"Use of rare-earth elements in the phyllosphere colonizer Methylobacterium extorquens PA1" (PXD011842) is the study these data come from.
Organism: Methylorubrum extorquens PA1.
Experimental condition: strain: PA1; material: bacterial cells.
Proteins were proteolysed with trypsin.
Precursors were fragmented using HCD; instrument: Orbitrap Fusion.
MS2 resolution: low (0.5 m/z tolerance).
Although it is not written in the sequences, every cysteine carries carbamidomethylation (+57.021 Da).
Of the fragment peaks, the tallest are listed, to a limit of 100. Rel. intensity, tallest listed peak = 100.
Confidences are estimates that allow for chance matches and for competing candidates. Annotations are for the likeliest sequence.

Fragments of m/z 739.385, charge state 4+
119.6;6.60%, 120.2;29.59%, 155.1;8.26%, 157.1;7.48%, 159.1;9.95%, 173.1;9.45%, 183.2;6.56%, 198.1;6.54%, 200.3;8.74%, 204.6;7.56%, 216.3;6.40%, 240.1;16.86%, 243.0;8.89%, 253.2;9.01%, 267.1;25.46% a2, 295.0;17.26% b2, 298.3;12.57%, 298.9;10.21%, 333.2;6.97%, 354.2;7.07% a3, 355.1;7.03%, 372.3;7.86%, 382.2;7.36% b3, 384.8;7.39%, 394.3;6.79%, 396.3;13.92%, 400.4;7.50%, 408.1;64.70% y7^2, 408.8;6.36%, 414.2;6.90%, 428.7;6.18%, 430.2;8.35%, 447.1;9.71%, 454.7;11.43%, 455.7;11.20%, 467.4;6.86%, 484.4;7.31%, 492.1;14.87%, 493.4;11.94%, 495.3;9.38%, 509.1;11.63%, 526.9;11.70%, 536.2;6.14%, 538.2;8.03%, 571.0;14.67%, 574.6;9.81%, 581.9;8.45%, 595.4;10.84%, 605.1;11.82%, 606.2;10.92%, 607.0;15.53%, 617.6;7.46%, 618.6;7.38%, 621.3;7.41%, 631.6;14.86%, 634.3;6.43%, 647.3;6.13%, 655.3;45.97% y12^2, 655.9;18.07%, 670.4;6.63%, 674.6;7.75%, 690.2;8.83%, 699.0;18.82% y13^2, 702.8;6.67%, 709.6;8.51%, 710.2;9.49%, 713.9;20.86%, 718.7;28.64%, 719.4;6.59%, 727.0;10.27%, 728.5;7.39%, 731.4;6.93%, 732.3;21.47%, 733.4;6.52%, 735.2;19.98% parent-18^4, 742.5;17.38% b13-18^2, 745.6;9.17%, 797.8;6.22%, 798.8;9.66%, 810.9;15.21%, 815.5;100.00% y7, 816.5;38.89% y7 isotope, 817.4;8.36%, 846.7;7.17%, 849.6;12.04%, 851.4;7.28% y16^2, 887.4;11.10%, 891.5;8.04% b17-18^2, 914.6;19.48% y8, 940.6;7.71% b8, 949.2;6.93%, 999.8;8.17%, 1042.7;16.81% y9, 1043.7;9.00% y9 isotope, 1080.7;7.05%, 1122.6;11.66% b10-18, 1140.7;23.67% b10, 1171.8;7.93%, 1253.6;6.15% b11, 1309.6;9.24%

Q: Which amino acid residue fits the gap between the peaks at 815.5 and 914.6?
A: A residue mass of 99.1, that of valine (V), matches the observed gap of 99.1.

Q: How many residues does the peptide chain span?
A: Number of residues: 27.

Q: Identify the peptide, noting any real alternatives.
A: FFSQPFSVAEIFTGSPGIQVPLEDTIK 99%

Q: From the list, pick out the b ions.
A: b2, b3, b8, b10 and b11.

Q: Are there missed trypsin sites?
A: Zero.

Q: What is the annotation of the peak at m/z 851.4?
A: m/z 851.4 is y16^2: the last 16 residues (FTGSPGIQVPLEDTIK), charge 2+.